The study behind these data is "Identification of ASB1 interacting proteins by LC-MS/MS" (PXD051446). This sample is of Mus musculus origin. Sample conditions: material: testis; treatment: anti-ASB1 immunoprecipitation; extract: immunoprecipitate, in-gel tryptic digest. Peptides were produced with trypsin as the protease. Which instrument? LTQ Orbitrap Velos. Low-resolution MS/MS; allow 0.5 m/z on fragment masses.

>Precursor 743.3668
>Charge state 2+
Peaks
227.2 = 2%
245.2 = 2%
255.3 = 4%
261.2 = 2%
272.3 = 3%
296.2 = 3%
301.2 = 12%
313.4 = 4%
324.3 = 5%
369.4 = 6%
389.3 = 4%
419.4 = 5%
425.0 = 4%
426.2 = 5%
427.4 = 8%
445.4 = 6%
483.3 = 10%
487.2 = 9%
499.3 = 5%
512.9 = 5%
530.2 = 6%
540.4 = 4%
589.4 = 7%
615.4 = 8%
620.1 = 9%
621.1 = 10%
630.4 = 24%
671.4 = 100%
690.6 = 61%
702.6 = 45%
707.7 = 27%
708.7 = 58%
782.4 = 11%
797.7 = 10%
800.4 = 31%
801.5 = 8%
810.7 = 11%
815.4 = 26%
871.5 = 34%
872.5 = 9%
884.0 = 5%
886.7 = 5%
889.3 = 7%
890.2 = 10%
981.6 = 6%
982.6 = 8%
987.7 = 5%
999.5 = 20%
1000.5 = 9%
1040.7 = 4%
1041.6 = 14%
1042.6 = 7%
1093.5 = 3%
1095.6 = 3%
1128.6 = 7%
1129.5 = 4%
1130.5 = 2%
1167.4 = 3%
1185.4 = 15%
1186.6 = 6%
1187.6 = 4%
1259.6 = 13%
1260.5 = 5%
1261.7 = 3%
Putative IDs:
1. LIMEQAEPEGSPGK, 99%
Molecular formula: C63H104N16O23S
Precursor mass error: +0.6 ppm
Intensity explained: 47%
Cleavages seen: 8 of 13
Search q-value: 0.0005
From protein: ATP-dependent RNA helicase TDRD9 (Tdrd9, Q14BI7)
Residues: 1355-1368
Species: Mus musculus
Order not shown by the fragments: P8-E9, G10-S11, P12-K14
Peak assignments: 227.2: b2+, 301.2: y3+, 445.4: y5+, 487.2: b4+, 615.4: b5+, 630.4: y12++, 671.4: y7+, 782.4: y8-H2O+, 800.4: y8+, 801.5: y8+ M+1, 815.4: b7+, 871.5: y9+, 872.5: y9+ M+1, 999.5: y10+, 1000.5: y10+ M+1, 1041.6: b9+, 1042.6: b9+ M+1, 1128.6: y11+, 1129.5: y11+ M+1, 1259.6: y12+, 1260.5: y12+ M+1